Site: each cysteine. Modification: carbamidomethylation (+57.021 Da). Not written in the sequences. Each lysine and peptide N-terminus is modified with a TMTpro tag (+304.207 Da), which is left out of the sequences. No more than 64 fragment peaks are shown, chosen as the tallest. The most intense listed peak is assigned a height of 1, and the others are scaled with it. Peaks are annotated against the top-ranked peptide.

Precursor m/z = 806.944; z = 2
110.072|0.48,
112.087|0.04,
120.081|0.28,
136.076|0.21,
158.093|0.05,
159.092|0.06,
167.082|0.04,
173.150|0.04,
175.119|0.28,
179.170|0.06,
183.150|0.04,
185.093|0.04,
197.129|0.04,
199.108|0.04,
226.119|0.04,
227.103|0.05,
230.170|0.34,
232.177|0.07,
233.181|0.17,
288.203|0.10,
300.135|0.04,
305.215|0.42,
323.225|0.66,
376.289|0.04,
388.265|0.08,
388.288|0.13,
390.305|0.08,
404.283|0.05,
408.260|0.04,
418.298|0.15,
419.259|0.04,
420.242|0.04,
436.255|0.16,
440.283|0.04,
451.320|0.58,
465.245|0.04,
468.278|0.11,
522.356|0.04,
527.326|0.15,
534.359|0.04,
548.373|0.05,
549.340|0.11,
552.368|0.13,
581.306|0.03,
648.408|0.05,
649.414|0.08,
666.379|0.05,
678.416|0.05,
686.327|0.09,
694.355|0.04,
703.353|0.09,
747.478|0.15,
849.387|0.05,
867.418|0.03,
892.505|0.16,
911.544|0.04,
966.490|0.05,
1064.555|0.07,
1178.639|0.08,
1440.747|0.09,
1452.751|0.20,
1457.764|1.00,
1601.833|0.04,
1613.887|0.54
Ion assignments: 112.087 is imm. R-NH3, 136.076 is imm. Y, 158.093 is y_1-NH3, 159.092 is imm. W, 175.119 is y_1, 305.215 is intact tag, 408.260 is a_1, 436.255 is b_1, 549.340 is b_2, 648.408 is b_3, 686.327 is y_5-NH3, 703.353 is y_5, 747.478 is b_4, 849.387 is y_6-NH3, 1064.555 is y_8
Sequence: MLVVYPW(ox)TQR (toss-up); else MLVVYP(ox)WTQR (long shot)
The doubt is over which residue is modified.
Neutral mass: 1611.873 Da

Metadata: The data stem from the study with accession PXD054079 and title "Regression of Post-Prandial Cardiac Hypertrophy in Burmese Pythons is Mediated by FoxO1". Sample: Python bivittatus. The proteins were cleaved with trypsin. The instrument was Q Exactive HF-X. Multiply charged fragments may be listed at their singly charged m/z, since the data were charge-deconvoluted.